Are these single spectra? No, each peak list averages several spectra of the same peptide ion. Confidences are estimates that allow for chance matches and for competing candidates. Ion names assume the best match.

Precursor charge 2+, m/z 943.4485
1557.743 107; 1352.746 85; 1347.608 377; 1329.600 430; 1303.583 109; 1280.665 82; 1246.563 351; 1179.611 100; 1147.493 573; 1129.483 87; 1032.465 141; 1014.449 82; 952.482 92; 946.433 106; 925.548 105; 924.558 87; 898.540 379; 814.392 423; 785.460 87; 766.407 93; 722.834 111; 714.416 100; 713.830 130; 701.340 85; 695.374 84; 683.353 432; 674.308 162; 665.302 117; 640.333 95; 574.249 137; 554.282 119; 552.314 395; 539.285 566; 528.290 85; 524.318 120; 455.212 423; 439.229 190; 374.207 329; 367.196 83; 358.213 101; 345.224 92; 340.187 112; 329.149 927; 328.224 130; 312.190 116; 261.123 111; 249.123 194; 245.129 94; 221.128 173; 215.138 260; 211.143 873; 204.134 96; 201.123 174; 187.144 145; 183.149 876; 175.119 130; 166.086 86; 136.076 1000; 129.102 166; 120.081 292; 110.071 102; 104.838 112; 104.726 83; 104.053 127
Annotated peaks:
| m/z | ion |
|---|---|
| 166.086 | y1 +F |
| 329.149 | y2 +Y |
| 539.285 | y4 +PI |
| 640.333 | y5 +T |
| 201.123 | b2 +SL |
| 439.229 | b4 +TH |
| 552.314 | b5 +L |
| 683.353 | b6 +M |
| 814.392 | b7 +M |
| 1032.465 | b9 +MS |
| 1147.493 | b10 +D |
| 574.249 | b10^2 |
| 1246.563 | b11 +V |
| 1347.608 | b12 +T |
| 674.308 | b12^2 |
| 722.834 | b13^2 +P |
| 1557.743 | b14 +I |
| 1014.449 | b9-18 |
| 1129.483 | b10-18 |
| 1329.600 | b12-18 |
| 665.302 | b12-18^2 |
| 713.830 | b13-18^2 |
| 524.318 | a5 |
| 183.149 | int(PI-28) |
| 187.144 | int(LT-28) |
| 211.143 | int(PI) |
| 215.138 | int(LT) |
| 245.129 | int(LM) |
| 312.190 | int(TPI) |
| 374.207 | int(PIY) |
| 104.053 | imm. M |
| 110.071 | imm. H |
| 120.081 | imm. F |
| 136.076 | imm. Y |
Possible identities: {"SLTHLMMMSDVTPIYF": "99%"}
Modifications: none
Matched intensity: 73%
Protein match: Inducible lysine decarboxylase (cadA, P0A9H3)
Position in protein: 247-262

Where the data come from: Origin (species): Escherichia coli. The data were collected using HCD fragmentation.